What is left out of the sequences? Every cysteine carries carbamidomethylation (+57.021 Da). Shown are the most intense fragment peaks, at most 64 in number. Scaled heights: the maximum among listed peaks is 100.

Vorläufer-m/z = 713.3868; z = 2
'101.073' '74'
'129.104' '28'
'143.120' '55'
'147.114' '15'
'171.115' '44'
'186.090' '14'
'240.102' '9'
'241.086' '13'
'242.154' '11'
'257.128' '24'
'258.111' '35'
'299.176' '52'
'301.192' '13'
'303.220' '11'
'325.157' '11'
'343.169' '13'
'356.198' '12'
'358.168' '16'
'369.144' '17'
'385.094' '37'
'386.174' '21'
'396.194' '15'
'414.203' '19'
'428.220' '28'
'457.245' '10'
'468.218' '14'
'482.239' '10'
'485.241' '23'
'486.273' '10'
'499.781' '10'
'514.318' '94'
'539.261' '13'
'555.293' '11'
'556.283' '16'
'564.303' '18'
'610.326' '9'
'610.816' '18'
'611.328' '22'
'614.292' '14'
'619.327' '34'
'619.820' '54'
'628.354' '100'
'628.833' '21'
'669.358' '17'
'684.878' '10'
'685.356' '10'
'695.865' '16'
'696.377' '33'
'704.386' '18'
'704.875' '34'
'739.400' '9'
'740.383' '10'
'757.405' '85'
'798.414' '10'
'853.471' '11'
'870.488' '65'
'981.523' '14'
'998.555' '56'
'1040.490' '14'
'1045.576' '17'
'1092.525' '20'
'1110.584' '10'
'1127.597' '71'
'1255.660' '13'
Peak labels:
y5	628.354
y4	514.318
y6	757.405
imm(Q)	101.073
y9	1127.597
y7	870.488
y8	998.555
a2	143.120
y10-NH3^2+	619.820
b3	299.176
b2	171.115
int(QE)	258.111
y10-H2O^2+	619.327
parent-NH3^2+	704.875
y1-H2O	129.104
b4	428.220
int(QLEN)	485.241
y5-NH3	611.328
int(QEQ)	386.174
parent-H2O^2+	704.386
y9^2+	564.303
b6	669.358
b5	556.283
y1	147.114
y8-NH3	981.523
y10	1255.660
b5-NH3	539.261
y9-H2O^2+	555.293
int(LQ)	242.154
y7-NH3	853.471
y2	303.220
y6-NH3	740.383
y8^2+	499.781
y11^2+	684.878
b7	798.414
y9-NH3	1110.584
int(QE-H2O)	240.102
y6-H2O	739.400
Putative peptide: GLQEQLENPNRK [99%]
Modifications: none; Molecular formula: C59H100N20O21; Monoisotopic mass: 1424.7372 Da; Mass error: +15.3 ppm; Measured neutral mass: 1424.759 Da; Order not fixed by the main ion series: P9-N10

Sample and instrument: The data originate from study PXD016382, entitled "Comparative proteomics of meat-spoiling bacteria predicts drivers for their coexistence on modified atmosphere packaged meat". The proteins underwent trypsin digestion. Fragment spectra were generated by HCD and measured on Q Exactive HF-X.